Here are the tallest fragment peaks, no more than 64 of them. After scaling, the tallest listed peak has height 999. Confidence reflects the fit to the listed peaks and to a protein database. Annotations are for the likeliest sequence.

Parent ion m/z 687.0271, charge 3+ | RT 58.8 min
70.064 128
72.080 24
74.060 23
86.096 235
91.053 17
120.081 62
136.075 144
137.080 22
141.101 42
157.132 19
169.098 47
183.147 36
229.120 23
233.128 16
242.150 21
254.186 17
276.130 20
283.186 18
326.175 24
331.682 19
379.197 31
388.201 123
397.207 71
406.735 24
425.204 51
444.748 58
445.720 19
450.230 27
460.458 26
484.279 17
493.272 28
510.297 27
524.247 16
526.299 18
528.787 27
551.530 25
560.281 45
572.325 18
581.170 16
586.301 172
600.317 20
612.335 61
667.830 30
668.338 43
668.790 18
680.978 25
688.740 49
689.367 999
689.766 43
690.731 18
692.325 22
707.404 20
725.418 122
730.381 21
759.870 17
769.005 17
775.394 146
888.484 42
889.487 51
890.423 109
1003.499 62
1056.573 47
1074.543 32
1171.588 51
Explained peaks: y4 450.23, y7 775.39, y7 2+ 388.20, y8 890.42, y8 2+ 445.72, y9 1003.50, y10 1074.54, y11 1171.59, y11 2+ 586.30, y12 2+ 667.83, b2 242.15, b6 612.34, b7 725.42, b8 888.48, b10 1056.57, y7-H2O 2+ 379.20, b4-NH3 425.20, b7-H2O 707.40, internal-PA-CO 141.10, internal-PA 169.10, internal-ID 229.12, internal-PAID 397.21, imm P 70.06, imm T 74.06, imm L/I 86.10, imm Y 136.08, imm Y 13C 137.08, y12 2+ 13C 668.34
Peptide call: QIAELGIYPAIDPLDSTSR
P(correct): 0.99
Modifications: none | Formula: C91H147N23O31 | Calculated monoisotopic mass: 2058.0633 Da | Bonds covered: 9 of 18 | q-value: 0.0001 | Taxon: Methylotuvimicrobium alcaliphilum | Precursor neutral mass: 2058.059 Da | Order taken from the database: Q1-I2, A3-G6, P13-D15, S16-R19

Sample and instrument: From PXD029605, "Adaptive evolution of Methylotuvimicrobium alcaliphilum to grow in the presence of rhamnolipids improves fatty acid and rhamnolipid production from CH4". Organism: Methylotuvimicrobium alcaliphilum 20Z. Batch cultures in 10 ml Pi medium (3% NaCl) under methane:air at 30°C; cells harvested at 24 and 48 h, stored at −80°C; whole-proteome digestion and LC-MS/MS per published protocol; label-free NSAF quantification. The sample: material: cells; medium: Pi medium with methane. Proteins were subjected to digestion with trypsin. Mass spectrometer: 6550 iFunnel Q-TOF LC/MS.